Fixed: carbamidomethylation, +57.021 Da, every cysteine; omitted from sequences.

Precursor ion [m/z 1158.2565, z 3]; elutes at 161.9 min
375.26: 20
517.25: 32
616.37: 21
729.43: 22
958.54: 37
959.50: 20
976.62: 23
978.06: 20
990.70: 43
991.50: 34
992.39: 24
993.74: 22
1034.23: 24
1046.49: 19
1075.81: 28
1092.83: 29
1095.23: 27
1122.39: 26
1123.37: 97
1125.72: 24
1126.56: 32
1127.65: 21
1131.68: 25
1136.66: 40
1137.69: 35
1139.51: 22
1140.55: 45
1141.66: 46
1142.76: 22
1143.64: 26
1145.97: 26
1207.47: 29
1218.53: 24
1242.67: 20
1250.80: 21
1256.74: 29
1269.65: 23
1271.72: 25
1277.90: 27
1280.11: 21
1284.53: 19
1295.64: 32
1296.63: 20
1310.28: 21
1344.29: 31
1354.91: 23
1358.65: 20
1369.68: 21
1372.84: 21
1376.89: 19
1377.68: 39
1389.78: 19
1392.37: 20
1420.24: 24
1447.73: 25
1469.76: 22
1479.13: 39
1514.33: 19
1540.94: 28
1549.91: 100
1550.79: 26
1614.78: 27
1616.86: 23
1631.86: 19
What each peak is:
375.26  y3
517.25  y5
616.37  y6
729.43  y7
958.54  y9
959.50  y9 M+1
978.06  y18(2+)
1046.49  b9
1125.72  y11-NH3
1256.74  y12
1372.84  b24(2+)
1377.68  y25(2+)
1389.78  b12
1469.76  y14-NH3 or b26-H2O(2+)
1479.13  b26(2+)
1514.33  b27(2+)
1540.94  b28-H2O(2+)
1549.91  b28(2+)
1614.78  b14-NH3 or b29(2+)
1631.86  b14
Shortlist:
1) GM(ox)IWNTDLVETLELQNLMVNALQTIVAAEAR [90%]
Elemental formula: C151H250N40O49S2
Theoretical neutral mass: 3471.7742 Da
Mass error: -7.6 ppm
Backbone bonds with an ion: 12 of 30
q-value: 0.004
Source protein: Succinate dehydrogenase [ubiquinone] flavoprotein subunit, mitochondrial (CGI_10022522, K1R115)
Protein's organism: Magallana gigas
Neutral mass: 3471.748 Da

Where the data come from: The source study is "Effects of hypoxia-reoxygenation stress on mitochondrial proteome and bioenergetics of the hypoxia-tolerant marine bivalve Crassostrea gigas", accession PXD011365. organism=Magallana gigas. The sample: material: gill mitochondria; extract: phosphoprotein-enriched mitochondrial proteins. Protein cleavage by trypsin. The technique used to fragment the peptides was CID. Expect fragment mass errors of up to 0.5 m/z.